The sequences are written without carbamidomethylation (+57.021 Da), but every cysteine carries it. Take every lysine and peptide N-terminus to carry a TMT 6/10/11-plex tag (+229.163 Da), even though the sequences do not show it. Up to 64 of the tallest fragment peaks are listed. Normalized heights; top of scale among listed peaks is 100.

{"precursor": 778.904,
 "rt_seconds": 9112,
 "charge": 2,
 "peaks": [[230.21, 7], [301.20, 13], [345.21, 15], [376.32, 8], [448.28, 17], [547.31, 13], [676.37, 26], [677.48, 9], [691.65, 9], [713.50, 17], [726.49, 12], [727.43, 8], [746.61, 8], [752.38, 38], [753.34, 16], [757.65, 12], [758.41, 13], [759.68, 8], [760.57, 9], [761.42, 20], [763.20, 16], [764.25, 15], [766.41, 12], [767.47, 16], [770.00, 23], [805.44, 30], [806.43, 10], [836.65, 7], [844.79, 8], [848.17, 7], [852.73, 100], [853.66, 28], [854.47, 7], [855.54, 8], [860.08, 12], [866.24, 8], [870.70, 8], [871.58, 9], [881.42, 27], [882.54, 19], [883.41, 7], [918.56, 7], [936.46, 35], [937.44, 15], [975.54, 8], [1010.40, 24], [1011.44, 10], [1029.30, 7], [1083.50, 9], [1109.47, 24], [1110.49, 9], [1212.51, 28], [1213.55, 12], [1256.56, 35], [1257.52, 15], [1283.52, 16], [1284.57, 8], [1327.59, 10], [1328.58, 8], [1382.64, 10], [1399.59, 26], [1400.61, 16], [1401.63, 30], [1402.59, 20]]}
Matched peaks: 345.21 -> y3, 752.38 -> y6, 881.42 -> y7, 1010.40 -> y8, 1109.47 -> y9, 1256.56 -> y10, 301.20 -> b1, 448.28 -> b2, 547.31 -> b3, 676.37 -> b4, 805.44 -> b5, 936.46 -> b6, 1083.50 -> b7, 1212.51 -> b8, 1283.52 -> b9, 1382.64 -> b10, 918.56 -> b6-H2O, 770.00 -> precursor-H2O²⁺, 677.48 -> b4+i, 753.34 -> y6+i, 806.43 -> b5+i, 882.54 -> y7+i, 937.44 -> b6+i, 1011.44 -> y8+i, 1110.49 -> y9+i, 1213.55 -> b8+i, 1257.52 -> y10+i, 1284.57 -> b9+i
First choice: AFVEEMFEAVR
P(correct): 0.99
PTMs: only the fixed ones; Calculated monoisotopic mass: 1555.7908 Da; Cleavages seen: 10 of 10; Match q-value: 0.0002; From protein: Microfibril-associated glycoprotein 3 (MFAP3, P55082); Position in protein: 250-260; Neutral mass: 1555.793 Da; Residues whose order the peaks leave open: none

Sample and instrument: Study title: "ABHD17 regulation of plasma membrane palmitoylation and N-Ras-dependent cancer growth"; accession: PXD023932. organism=Homo sapiens. Conditions of this sample: strain: OCI-AML3; material: cells. Digestion was done with trypsin. The spectra were recorded with CID fragmentation. Fragment masses are of low resolution, good to about 0.5 m/z.